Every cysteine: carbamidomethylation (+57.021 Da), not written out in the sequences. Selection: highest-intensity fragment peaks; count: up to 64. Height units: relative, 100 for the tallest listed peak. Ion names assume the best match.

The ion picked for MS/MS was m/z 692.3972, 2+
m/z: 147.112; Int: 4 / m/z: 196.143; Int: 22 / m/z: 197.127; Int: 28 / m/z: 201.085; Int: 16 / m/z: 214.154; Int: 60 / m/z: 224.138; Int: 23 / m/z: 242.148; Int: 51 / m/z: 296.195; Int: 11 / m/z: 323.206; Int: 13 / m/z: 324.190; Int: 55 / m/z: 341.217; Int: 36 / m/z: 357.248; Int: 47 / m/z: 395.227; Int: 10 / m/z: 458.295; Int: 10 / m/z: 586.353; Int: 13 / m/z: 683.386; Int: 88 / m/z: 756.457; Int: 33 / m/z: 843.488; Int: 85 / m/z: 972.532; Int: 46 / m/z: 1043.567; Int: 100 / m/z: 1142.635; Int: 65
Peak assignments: 147.112 = y1 | 357.248 = y3 | 458.295 = y4 | 586.353 = y5 | 756.457 = y7 | 843.488 = y8 | 972.532 = y9 | 1043.567 = y10 | 1142.635 = y11 | 242.148 = b2 | 341.217 = b3 | 224.138 = b2-H2O | 323.206 = b3-H2O | 324.190 = b3-NH3 | 395.227 = b4-NH3 | 214.154 = a2 | 683.386 = precursor-H2O++ | 201.085 = int AE
Call: QLVAESGIQTPIK - almost certain
Modifications: none; Elemental formula: C61H106N16O20; Calculated mass: 1382.7769 Da; Precursor mass error: +2.1 ppm; Intensity explained: 93%; Residues whose order the peaks leave open: Q1-L2, G7-I8, P11-I12

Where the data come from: Conditions of this sample: organism: Homo sapiens; material: dental calculus (ancient). The digestion used trypsin. Tandem mass spectra were obtained on Q Exactive HF.